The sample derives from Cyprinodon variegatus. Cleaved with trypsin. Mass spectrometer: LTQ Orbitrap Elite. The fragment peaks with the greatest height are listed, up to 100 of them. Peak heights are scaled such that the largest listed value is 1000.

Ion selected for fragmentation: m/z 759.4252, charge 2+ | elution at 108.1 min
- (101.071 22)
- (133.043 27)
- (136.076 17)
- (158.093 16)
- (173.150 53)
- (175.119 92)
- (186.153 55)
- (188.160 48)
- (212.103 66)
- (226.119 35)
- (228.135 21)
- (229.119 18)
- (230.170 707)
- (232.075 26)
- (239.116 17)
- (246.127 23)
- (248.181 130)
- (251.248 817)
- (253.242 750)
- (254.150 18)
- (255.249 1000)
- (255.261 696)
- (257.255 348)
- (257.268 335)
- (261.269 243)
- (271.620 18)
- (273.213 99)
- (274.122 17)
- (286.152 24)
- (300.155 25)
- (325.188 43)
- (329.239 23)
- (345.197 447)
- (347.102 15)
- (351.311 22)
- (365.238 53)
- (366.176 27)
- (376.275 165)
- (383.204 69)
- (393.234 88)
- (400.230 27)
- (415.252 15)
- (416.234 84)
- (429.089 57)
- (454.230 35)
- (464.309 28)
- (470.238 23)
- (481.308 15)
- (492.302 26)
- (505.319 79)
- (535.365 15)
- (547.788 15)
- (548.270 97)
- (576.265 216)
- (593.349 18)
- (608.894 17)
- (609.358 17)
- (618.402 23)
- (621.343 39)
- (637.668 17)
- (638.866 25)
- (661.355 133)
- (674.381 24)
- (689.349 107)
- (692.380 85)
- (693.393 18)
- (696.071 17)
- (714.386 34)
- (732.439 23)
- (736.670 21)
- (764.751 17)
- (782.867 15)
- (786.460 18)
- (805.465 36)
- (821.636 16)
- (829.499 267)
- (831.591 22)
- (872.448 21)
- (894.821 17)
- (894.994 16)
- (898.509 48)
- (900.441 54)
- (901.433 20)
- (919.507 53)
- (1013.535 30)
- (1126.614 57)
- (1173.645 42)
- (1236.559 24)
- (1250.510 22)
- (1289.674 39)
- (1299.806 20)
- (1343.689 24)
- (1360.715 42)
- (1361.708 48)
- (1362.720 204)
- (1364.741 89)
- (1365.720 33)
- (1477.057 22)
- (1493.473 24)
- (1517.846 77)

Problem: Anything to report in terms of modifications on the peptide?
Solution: Yes, it has a TMT 6/10/11-plex tag on the N-terminus, deamidation on N1, carbamidomethylation on C3 and a TMT 6/10/11-plex tag on K9.

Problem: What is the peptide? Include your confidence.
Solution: [TMT6plex]-N[Deamidated]AC[Carbamidomethyl]LPNLEK[TMT6plex] [0.99]

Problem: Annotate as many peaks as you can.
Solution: cleaved tag = 230.170, b1 = 345.197, y5 = 829.499, b3 = 576.265, y1 = 376.275, a4 = 661.355, b4 = 689.349, a3 = 548.270, b2 = 416.234, y2 = 505.319, precursor = 1517.846, b6 = 900.441, y8 = 1173.645, b7 = 1013.535, immonium C(cam) = 133.043, y3 = 618.402, y4 = 732.439, a6 = 872.448, y5++ = 415.252

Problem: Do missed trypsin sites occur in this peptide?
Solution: Count: 0.